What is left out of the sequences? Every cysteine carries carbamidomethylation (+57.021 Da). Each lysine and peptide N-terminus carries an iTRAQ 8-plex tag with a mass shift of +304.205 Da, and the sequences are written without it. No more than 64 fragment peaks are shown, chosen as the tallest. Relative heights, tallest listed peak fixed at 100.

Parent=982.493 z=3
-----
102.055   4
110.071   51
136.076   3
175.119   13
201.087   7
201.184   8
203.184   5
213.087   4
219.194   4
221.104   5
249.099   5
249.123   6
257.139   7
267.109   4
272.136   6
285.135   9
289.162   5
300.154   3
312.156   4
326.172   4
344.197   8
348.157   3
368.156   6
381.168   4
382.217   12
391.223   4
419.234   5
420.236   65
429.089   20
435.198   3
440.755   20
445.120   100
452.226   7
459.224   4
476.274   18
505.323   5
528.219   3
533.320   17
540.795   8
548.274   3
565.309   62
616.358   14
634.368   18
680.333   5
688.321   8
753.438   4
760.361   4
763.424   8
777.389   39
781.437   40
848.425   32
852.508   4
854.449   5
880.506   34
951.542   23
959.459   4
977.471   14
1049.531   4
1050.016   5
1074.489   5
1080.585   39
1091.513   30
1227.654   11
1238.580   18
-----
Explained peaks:
175.119	y1
289.162	y2
452.226	y3
565.309	y4
680.333	y5
777.389	y6
848.425	y7
977.471	y8
1091.513	y9
1238.580	y10
688.321	y11++
420.236	b1
533.320	b2
634.368	b3
781.437	b4
880.506	b5
951.542	b6
1080.585	b7
1227.654	b8
854.449	b12++
1049.531	b15++
272.136	y2-NH3
435.198	y3-NH3
548.274	y4-NH3
760.361	y6-NH3
959.459	y8-H2O
1074.489	y9-NH3
616.358	b3-H2O
763.424	b4-H2O
505.323	a2
753.438	a4
852.508	a5
201.087	int AE
213.087	int PD
249.099	int EH-H2O
249.123	int TF
257.139	int HF-CO
267.109	int EH
285.135	int HF
300.154	int VAE
326.172	int PDL
348.157	int AEF
368.156	int TEH
419.234	int TFVA
528.219	int EHFN
102.055	imm. E
110.071	imm. H
136.076	imm. Y
1050.016	b15++ M+1
Top hit: DITFVAEFLTEHFNEAPDLYNR
Assignment confidence: confident
Could also be: none
Mods: only the fixed ones
Calculated monoisotopic mass: 2944.4550 Da
Intensity explained: 75%
Bond coverage: 19 of 21
Stretches of unproven order: L9-E11

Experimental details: Biological source: Rattus rattus. Conditions of this sample: material: INS-1E insulinoma cells; strain: INS-1E. Digestion: trypsin. Acquired on LTQ Orbitrap Velos with HCD.